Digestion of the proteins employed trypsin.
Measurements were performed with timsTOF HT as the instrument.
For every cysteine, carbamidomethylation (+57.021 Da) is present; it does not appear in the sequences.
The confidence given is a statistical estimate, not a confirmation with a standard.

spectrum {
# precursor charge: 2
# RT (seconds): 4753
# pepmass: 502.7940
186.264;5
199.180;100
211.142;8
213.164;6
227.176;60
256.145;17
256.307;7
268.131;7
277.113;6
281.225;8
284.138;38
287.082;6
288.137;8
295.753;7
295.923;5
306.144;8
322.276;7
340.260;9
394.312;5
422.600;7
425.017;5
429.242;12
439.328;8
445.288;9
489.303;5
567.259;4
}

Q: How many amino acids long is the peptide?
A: Its length is 8 residues.

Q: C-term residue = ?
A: Threonine (T).

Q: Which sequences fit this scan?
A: LLIVYPWT - very likely

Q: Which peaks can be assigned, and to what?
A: 306.144 [y2]; 227.176 [b2]; 340.260 [b3]; 439.328 [b4]; 288.137 [y2-18]; 199.180 [a2]; 256.145 [internal PW-28]; 284.138 [internal PW]

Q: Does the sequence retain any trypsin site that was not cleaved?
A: No.

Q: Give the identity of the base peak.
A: Ion a2 is the peak at m/z 199.180: the first 2 residues (LL), charge 1+, minus CO.

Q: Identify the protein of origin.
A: Hemoglobin subunit beta (HBB, P60524, Canis lupus), residues 31 to 38; the same sequence is also encoded elsewhere (other genes: 23).